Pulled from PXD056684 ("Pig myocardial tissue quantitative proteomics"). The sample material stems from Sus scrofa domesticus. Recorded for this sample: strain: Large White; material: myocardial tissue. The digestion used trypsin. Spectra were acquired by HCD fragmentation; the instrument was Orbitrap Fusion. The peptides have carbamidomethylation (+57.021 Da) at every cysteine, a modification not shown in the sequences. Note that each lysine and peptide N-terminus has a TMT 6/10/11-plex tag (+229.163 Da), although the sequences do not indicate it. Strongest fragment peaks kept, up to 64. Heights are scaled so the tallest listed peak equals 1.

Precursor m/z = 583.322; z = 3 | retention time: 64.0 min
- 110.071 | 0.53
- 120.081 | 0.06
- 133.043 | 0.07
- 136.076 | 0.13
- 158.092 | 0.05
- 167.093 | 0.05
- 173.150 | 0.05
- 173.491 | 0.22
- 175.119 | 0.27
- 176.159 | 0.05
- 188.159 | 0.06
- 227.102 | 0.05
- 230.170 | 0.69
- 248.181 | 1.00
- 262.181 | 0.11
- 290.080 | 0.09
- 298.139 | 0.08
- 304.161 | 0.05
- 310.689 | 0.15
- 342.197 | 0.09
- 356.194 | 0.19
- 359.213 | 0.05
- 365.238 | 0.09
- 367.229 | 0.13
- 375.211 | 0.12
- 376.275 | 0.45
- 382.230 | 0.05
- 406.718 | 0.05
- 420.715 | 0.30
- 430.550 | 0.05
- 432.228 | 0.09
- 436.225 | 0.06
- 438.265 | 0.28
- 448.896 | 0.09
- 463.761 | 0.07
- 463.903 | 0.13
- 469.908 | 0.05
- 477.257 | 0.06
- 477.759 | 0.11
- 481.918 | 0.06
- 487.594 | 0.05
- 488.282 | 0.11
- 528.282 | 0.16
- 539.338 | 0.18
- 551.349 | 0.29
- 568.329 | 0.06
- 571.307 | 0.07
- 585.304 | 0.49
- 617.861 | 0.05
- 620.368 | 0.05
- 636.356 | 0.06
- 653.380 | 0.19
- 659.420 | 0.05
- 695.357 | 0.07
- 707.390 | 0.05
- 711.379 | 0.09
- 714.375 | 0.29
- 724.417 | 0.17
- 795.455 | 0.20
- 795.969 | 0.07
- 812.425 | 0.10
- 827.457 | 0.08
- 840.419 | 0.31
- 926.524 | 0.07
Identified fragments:
mz,ion
376.28,y1 +K
539.34,y2 +Y
653.38,y3 +N
724.42,y4 +A
795.46,y5 +A
367.23,b1 +H
438.27,b2 +A
551.35,b3 +I
711.38,b4 +C
356.19,b4(2+)
840.42,b5 +E
420.72,b5(2+)
477.26,b6(2+) +I
636.36,y3-NH3
707.39,y4-NH3
812.43,a5
110.07,immonium H
133.04,immonium C(cam)
136.08,immonium Y
230.17,tag ion
Sequences that fit:
#1 HAICEIAANYK (near certain)
Mods: only the fixed ones | Calculated mass: 1746.9493 Da | Matched intensity: 46% | Cleavages seen: 10 of 10 | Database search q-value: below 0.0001 | Measured neutral mass: 1746.944 Da | Stretches of unproven order: none